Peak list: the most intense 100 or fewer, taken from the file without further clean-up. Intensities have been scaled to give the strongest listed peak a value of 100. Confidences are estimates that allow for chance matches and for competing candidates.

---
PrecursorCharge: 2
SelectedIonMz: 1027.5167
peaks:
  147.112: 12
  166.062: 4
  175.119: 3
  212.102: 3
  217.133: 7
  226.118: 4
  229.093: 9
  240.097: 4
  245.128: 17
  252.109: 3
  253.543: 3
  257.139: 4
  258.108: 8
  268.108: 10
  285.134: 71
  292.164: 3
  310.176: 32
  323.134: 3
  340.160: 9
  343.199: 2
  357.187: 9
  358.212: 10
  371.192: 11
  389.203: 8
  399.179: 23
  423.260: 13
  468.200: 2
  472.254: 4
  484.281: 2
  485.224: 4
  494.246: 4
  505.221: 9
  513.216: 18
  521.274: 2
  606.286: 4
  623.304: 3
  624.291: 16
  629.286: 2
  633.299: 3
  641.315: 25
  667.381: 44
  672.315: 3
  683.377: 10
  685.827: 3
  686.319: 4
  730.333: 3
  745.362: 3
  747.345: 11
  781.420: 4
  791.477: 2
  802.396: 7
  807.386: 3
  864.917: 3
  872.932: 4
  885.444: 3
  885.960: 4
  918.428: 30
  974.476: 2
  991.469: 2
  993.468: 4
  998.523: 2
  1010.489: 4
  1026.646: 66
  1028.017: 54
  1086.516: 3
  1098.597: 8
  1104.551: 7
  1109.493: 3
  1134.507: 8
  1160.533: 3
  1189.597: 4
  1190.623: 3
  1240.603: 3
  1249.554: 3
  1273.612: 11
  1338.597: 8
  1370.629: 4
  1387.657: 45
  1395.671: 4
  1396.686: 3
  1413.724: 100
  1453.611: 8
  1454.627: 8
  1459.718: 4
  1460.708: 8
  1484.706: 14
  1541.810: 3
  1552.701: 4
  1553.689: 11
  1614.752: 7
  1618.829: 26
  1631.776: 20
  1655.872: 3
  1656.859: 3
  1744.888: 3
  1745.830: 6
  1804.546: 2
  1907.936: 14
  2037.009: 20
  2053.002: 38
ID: FHNNKPSMGFLNPFIYK
Probability: 99%
Theoretical neutral mass: 2053.0244 Da; Explained intensity: 54%; Bond coverage: 12 of 16; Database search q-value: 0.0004; From protein: Tripeptidyl-peptidase 1 (NEMVEDRAFT_v1g242624, A7S3J9); Position in protein: 511-527; Organism: Nematostella vectensis; Stretches of unproven order: F1-H2, P6-M8, G9-F10
Peaks accounted for:
m/z 147.112: y1
m/z 212.102: int NP
m/z 217.133: int PF-CO
m/z 229.093: int NN
m/z 245.128: int PF
m/z 252.109: int HN
m/z 257.139: a2
m/z 285.134: b2
m/z 292.164: y2-H2O
m/z 310.176: y2
m/z 357.187: int NNK
m/z 358.212: int PFI
m/z 399.179: b3
m/z 423.260: y3
m/z 472.254: int FLNP
m/z 485.224: a4
m/z 494.246: int HNNK
m/z 513.216: b4
m/z 521.274: int PFIY
m/z 623.304: b5-H2O
m/z 624.291: b5-NH3
m/z 641.315: b5
m/z 667.381: y5
m/z 781.420: y6
m/z 807.386: b7-H2O
m/z 872.932: b15++
m/z 1098.597: y9
m/z 1160.533: b10
m/z 1273.612: b11
m/z 1370.629: b12-NH3
m/z 1387.657: b12
m/z 1413.724: y12
m/z 1484.706: b13
m/z 1541.810: y13
m/z 1614.752: b14-NH3
m/z 1631.776: b14
m/z 1655.872: y14
m/z 1907.936: b16

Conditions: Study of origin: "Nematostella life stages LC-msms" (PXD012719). Sample: Nematostella vectensis. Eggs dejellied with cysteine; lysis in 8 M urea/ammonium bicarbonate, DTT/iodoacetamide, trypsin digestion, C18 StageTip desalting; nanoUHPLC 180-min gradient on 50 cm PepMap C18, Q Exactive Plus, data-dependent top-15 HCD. Enzyme used for proteolysis: trypsin. The software merged each recognised isotope cluster into one peak at charge 1.